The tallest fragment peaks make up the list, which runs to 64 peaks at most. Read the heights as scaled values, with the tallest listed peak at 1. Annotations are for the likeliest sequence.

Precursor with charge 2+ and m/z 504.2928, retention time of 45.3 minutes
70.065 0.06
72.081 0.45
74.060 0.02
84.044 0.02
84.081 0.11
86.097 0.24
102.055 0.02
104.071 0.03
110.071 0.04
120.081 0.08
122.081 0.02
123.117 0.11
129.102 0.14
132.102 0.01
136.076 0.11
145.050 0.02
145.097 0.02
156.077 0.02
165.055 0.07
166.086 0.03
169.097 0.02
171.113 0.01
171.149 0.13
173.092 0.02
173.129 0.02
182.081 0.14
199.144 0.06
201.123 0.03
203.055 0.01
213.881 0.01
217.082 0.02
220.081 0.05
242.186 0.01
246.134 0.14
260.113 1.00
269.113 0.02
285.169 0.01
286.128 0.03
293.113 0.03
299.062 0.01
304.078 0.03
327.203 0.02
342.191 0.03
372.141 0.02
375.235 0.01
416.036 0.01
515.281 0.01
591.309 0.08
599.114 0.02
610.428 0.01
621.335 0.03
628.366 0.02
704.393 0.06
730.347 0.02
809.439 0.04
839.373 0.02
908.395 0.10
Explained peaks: 72.081 = immonium V | 84.044 = immonium E-18 | 84.081 = immonium K-17 | 86.097 = immonium L/I | 102.055 = immonium E | 136.076 = immonium Y | 171.149 = a2 | 182.081 = y1 | 199.144 = b2 | 293.113 = y2-18 | 610.428 = b6 | 809.439 = y7
First choice: VVIKAVSEY (0.90)
Elemental formula: C47H78N10O14 | Monoisotopic mass: 1006.5699 Da | Mass error: +1.1 ppm | Matched intensity: 35% | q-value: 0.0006 | Source protein: Constitutive coactivator of PPAR-gamma-like protein 2 (FAM120C, Q9NX05) | Position in protein: 356-364 | Stretches of unproven order: I3-V6, S7-E8

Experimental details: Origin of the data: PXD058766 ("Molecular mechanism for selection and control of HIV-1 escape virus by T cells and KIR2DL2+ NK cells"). Organisms in this study: Homo sapiens and Human immunodeficiency virus 1. The sample: strain: CD4.221-C*12:02; material: B lymphoblastoid cells; treatment: HIV-1 NL4-3 PolV472A infection; genotype: virus Pol V472A mutant; time: 3 days post infection; extract: HLA class I peptides (W6/32 immunoprecipitation); fraction: odd fraction pool. Sample preparation did not include digestion with a protease. Which instrument? Q Exactive HF.